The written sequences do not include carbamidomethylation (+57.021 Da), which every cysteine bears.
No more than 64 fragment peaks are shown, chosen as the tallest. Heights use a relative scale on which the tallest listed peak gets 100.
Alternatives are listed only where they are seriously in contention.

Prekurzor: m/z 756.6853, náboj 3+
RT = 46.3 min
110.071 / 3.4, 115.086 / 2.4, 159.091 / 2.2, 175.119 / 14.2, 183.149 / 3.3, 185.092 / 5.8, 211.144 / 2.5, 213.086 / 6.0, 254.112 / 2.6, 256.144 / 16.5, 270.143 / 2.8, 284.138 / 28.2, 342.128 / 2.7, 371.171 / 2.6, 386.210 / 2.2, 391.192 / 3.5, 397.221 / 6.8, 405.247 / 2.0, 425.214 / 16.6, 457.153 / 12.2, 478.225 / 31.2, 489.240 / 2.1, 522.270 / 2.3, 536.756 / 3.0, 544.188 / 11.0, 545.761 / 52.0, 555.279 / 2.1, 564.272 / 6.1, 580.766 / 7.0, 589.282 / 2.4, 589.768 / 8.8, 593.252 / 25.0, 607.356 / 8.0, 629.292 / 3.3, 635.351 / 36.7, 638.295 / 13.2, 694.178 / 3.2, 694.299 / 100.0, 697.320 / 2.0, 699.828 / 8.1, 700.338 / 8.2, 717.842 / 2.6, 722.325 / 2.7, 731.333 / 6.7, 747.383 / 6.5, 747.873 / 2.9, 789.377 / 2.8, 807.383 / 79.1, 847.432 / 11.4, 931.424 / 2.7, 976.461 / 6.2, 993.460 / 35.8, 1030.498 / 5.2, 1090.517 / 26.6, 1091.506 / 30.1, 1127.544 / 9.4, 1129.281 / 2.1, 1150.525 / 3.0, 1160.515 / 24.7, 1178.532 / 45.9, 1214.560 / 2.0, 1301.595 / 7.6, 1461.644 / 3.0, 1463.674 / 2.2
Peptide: STVHPIPDEDSPWITDSTDR
P(correct): 99%
Mods: none
Chemical formula: C97H146N26O37
Intensity explained: 88%
Backbone bonds with an ion: 13 of 19
Source protein: CD44 antigen (CD44, P16070)
Residues: 199-218
Organism: Homo sapiens
Residues the ladder does not order: S1-H4, P7-D8, E9-D10, T18-D19
Fragment annotation: {"imm. H": 110.071, "imm. W": 159.091, "y1": 175.119, "int. PI-CO": 183.149, "int. SP": 185.092, "int. PI": 211.144, "int. PD": 213.086, "int. PW-CO": 256.144, "b3-H2O": 270.143, "int. PW": 284.138, "int. PDE": 342.128, "int. SPW": 371.171, "y3": 391.192, "a4": 397.221, "b4": 425.214, "int. PDED": 457.153, "y4": 478.225, "b5": 522.270, "y9-H2O 2+": 536.756, "int. PDEDS": 544.188, "y9 2+": 545.761, "b11-H2O 2+": 580.766, "y10 2+": 589.282, "b11 2+": 589.768, "y5": 593.252, "a6": 607.356, "b12-H2O 2+": 629.292, "b6": 635.351, "b12 2+": 638.295, "y6": 694.299, "b13-H2O 2+": 722.325, "b13 2+": 731.333, "y7-H2O": 789.377, "y7": 807.383, "b8": 847.432, "y8": 993.460, "y9": 1090.517, "b10": 1091.506, "b11-H2O": 1160.515, "b11": 1178.532}

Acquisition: The specimen is from Homo sapiens. Note that fragmentation was by HCD.